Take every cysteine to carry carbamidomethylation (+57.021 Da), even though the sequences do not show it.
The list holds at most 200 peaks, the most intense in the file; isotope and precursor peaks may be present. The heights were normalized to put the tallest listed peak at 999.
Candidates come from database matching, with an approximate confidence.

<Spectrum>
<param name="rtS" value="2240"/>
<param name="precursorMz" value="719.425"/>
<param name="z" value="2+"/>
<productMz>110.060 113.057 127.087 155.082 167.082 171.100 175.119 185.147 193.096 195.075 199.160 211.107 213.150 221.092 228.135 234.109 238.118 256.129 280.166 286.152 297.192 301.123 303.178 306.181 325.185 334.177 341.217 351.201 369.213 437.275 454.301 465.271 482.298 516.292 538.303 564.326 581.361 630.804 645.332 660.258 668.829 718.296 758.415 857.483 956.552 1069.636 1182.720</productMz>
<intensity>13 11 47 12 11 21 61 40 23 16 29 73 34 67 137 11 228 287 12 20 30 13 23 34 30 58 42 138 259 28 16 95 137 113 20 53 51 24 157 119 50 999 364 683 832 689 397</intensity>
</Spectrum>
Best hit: (+26)-QTIIVVLENVQR
Confidence in the match: fairly confident, 90%
Next best: none close
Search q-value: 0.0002 | Source protein: Apolipoprotein B-100 (APOB, P04114) | Residues: 2086-2097 | Organism: Homo sapiens | Precursor neutral mass: 1436.835 Da
Ions assigned: 127.087 = a1 | 155.082 = b1 | 175.119 = y1 | 228.135 = a2 | 238.118 = b2-H2O | 256.129 = b2 | 286.152 = y2-NH3 | 303.178 = y2 | 341.217 = a3 | 351.201 = b3-H2O | 369.213 = b3 | 454.301 = a4 | 465.271 = b4-NH3 | 482.298 = b4 | 516.292 = y4 | 581.361 = b5 | 645.332 = y5 | 758.415 = y6 | 857.483 = y7 | 956.552 = y8 | 1069.636 = y9 | 1182.720 = y10

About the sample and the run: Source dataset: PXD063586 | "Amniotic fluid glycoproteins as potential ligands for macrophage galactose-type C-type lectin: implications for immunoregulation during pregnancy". Taxonomy: Homo sapiens. The digestion used trypsin. The data come from Orbitrap Exploris 480.